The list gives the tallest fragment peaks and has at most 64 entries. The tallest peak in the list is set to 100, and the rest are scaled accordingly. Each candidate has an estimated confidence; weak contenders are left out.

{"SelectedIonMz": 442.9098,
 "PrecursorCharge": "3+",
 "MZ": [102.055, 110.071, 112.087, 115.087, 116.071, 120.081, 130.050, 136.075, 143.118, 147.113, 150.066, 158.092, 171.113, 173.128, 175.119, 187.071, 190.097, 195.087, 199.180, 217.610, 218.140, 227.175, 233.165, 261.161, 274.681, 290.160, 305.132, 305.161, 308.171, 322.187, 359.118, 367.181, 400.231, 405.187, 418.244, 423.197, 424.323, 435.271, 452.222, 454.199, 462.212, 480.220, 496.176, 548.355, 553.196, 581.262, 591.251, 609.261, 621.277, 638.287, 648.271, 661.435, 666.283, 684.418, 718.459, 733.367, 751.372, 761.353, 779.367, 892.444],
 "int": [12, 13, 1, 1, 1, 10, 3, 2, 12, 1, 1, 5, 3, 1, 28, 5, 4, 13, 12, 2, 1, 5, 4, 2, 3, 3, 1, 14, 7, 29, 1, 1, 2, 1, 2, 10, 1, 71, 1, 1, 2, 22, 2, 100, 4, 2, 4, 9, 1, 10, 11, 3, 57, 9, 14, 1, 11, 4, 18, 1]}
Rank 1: HGIDGEGIILFR
Confidence: 0.99
Not ruled out: -
Chemical formula: C60H95N17O17; Calculated monoisotopic mass: 1325.7092 Da; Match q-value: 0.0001; Measured neutral mass: 1325.708 Da; Residues the ladder does not order: H1-G2
Explained peaks: 548.355 y4+; 435.271 y3+; 666.283 b7+; 322.187 y2+; 175.119 y1+; 480.220 b5+; 779.367 b8+; 718.459 y6+; 305.161 y2-NH3+; 195.087 b2+; 110.071 immonium H; 199.180 internal-II-CO; 143.118 internal-GI-CO; 102.055 immonium E; 751.372 a8+; 648.271 b7-H2O+; 120.081 immonium F; 638.287 a7+; 423.197 b4+; 609.261 b6+; 308.171 b3+; 227.175 internal-II; 187.071 internal-GE; 158.092 y1-NH3+; 591.251 b6-H2O+; 233.165 internal-LF-CO; 761.353 b8-H2O+; 661.435 y5+; 274.681 y4++; 290.160 b3-H2O+; 171.113 internal-GI; 418.244 y3-NH3+; 462.212 b5-H2O+; 261.161 internal-LF; 452.222 a5+; 218.140 y3++; 305.132 b6++; 892.444 b9+; 112.087 immonium R-NH3; 405.187 b4-H2O+; 359.118 internal-DGEG

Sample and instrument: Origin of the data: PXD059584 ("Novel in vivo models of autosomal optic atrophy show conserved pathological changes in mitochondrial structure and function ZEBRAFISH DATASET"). This sample is of Danio rerio origin. Recorded for this sample: material: larval heads. The protease used was trypsin. Run on Q Exactive. Fragments with a clear isotope pattern were recalculated as singly charged ions.